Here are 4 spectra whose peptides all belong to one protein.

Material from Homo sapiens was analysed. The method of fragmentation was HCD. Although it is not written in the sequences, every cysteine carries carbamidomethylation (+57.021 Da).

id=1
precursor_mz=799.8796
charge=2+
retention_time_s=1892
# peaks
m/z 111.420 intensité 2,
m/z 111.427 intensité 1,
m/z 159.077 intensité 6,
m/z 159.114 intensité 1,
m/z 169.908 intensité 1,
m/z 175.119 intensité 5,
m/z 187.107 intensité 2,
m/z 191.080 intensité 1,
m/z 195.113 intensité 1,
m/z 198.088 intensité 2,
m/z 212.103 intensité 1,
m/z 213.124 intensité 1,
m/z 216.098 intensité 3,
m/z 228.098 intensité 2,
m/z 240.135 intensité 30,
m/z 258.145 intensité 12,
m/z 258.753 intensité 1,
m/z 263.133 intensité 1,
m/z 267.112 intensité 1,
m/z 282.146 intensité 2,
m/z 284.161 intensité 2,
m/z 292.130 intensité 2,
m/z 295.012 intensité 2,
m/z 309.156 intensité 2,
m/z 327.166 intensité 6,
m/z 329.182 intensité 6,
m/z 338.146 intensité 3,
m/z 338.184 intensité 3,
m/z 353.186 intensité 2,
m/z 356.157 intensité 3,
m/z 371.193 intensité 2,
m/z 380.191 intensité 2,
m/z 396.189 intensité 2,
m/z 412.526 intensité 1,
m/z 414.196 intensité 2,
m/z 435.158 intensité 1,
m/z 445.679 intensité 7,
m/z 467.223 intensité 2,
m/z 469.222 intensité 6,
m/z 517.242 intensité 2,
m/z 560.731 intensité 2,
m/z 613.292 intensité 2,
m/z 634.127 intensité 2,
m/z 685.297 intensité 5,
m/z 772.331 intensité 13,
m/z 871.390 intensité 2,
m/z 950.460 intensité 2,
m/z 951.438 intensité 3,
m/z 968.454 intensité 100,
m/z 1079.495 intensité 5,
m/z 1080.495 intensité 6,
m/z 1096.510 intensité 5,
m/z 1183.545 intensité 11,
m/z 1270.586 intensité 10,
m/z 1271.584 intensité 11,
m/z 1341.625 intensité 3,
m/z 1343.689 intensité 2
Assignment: ASVASSQPVSSEMYR
Confidence: 99%
Assignments: 159.077 [b2], 159.114 [internal-SV-CO], 175.119 [y1], 187.107 [internal-SV], 198.088 [internal-SQ-H2O], 216.098 [internal-SQ], 240.135 [b3-H2O], 258.145 [b3], 284.161 [internal-PVS], 329.182 [b4], 338.184 [y2], 371.193 [internal-PVSS], 435.158 [internal-SSEM], 469.222 [y3], 613.292 [b7-H2O], 685.297 [y5], 772.331 [y6], 871.390 [y7], 951.438 [y8-NH3], 968.454 [y8], 1079.495 [y9-NH3], 1080.495 [y9-NH3 isotope], 1096.510 [y9], 1183.545 [y10], 1270.586 [y11], 1271.584 [y11 isotope], 1341.625 [y12]

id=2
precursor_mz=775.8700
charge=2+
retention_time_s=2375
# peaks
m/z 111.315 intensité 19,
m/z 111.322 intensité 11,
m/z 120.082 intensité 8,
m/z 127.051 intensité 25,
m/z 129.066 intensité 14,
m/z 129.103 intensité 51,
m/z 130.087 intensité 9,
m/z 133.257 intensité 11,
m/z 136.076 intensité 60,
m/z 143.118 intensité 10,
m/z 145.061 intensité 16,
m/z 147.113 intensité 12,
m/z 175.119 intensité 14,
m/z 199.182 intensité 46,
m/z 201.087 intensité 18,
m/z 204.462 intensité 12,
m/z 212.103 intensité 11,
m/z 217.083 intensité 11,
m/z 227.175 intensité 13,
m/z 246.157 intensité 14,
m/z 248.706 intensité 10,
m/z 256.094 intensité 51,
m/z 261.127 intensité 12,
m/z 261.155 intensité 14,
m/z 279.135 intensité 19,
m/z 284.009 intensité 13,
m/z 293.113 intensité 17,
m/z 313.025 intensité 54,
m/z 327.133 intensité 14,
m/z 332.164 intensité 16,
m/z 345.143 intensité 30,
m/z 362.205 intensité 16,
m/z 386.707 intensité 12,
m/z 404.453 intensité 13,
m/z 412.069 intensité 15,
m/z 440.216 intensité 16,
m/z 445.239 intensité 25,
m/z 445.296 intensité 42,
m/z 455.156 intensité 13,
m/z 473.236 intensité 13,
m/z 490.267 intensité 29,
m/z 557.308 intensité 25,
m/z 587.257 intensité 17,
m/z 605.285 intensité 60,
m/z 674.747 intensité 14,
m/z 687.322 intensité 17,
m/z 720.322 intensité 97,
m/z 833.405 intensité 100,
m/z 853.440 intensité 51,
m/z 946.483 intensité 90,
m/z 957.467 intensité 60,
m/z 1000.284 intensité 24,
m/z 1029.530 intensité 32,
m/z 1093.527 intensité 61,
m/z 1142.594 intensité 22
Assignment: GSEALM[Oxidation]ILDDQTNK
Confidence: 90%
Assignments: 127.051 [b2-H2O], 129.103 [y1-H2O], 130.087 [y1-NH3], 145.061 [b2], 147.113 [y1], 199.182 [internal-IL-CO], 201.087 [internal-EA], 217.083 [internal-SE], 227.175 [internal-IL], 256.094 [b3-H2O], 261.127 [internal-LM[Oxidation]], 261.155 [y2], 327.133 [b4-H2O], 332.164 [internal-ALM[Oxidation]], 345.143 [b4], 362.205 [y3], 440.216 [b5-H2O], 473.236 [y4-NH3], 490.267 [y4], 587.257 [b6-H2O], 605.285 [y5], 720.322 [y6], 833.405 [y7], 946.483 [y8], 1029.530 [y9-CH4SO], 1093.527 [y9]

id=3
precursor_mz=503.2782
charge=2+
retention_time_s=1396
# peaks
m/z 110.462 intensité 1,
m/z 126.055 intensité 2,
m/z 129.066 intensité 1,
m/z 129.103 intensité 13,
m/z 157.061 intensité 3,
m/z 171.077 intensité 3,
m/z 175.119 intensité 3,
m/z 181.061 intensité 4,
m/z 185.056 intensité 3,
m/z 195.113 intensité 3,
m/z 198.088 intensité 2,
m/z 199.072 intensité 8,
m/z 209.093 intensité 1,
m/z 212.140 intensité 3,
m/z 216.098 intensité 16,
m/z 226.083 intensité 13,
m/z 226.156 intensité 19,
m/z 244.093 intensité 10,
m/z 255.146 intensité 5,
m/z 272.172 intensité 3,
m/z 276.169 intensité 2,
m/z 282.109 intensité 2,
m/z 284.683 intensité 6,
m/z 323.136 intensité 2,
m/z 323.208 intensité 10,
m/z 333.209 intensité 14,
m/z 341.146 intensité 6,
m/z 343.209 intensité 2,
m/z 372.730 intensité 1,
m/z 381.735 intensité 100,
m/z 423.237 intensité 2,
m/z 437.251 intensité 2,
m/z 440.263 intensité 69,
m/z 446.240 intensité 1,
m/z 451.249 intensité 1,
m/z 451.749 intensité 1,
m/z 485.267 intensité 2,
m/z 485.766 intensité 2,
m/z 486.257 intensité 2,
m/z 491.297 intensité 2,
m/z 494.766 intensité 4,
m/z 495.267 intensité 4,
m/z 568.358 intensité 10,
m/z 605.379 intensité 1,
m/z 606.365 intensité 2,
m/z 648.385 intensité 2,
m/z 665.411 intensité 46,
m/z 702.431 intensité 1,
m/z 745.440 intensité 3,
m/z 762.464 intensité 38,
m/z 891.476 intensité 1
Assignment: NEPPKPAPR
Confidence: 99%
Assignments: 175.119 [y1], 195.113 [internal-PP], 216.098 [a2], 226.083 [b2-H2O], 226.156 [internal-PK], 244.093 [b2], 255.146 [y2-NH3], 272.172 [y2], 276.169 [y5-NH3++], 284.683 [y5++], 323.136 [b3-H2O], 323.208 [internal-PPK], 333.209 [y6++], 341.146 [b3], 343.209 [y3], 381.735 [y7++], 423.237 [y4-NH3], 437.251 [y8-H2O++], 440.263 [y4], 491.297 [internal-PPKPA], 494.766 [p-NH3++], 495.267 [p-NH3++ isotope], 568.358 [y5], 648.385 [y6-NH3], 665.411 [y6], 745.440 [y7-NH3], 762.464 [y7]

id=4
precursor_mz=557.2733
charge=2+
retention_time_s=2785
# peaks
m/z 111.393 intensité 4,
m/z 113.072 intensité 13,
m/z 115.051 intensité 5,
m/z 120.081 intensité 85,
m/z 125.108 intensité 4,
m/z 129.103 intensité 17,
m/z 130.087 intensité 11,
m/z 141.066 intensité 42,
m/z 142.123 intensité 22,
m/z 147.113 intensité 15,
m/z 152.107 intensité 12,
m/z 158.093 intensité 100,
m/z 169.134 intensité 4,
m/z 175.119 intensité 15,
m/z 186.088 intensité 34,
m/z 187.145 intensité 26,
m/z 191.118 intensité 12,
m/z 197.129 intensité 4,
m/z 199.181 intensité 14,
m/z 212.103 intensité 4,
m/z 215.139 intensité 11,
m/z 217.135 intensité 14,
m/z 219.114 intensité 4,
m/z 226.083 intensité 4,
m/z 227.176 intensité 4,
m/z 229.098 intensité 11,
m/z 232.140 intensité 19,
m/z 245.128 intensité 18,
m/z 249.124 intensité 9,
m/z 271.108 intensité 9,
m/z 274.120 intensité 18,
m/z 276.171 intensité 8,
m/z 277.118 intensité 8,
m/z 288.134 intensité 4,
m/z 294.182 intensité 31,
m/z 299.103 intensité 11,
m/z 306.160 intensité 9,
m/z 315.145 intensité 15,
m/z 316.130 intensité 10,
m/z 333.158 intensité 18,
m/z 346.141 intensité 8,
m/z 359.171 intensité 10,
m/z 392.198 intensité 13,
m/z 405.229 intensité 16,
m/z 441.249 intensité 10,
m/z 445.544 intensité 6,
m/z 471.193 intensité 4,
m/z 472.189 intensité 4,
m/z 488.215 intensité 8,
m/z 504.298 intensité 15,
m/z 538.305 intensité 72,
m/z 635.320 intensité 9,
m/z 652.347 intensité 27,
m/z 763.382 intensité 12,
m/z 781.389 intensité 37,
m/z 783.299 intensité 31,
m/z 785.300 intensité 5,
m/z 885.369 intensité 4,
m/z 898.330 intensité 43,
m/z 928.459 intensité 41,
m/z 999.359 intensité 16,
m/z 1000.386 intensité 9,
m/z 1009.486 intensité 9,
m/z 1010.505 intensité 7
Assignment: NAFENPFFK
Confidence: 99%
Assignments: 120.081 [immonium F], 129.103 [y1-H2O], 130.087 [y1-NH3], 147.113 [y1], 158.093 [a2], 186.088 [b2], 191.118 [internal-AF-CO], 212.103 [internal-NP], 217.135 [internal-PF-CO], 219.114 [internal-AF], 245.128 [internal-PF], 249.124 [internal-FE-CO], 276.171 [y2-H2O], 277.118 [internal-FE], 294.182 [y2], 315.145 [b3-H2O], 316.130 [b3-NH3], 333.158 [b3], 359.171 [internal-NPF], 392.198 [internal-PFF], 441.249 [y3], 488.215 [internal-FENP], 538.305 [y4], 635.320 [y5-NH3], 652.347 [y5], 763.382 [y6-H2O], 781.389 [y6], 928.459 [y7]

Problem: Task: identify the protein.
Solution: Disabled homolog 2 (DAB2, P98082).

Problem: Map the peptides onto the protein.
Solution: GSEALMILDDQTNK (192-205), NEPPKPAPR (712-720), NAFENPFFK (732-740), ASVASSQPVSSEMYR (748-762).

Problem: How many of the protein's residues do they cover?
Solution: Out of 770 residues, 47; that is 6%.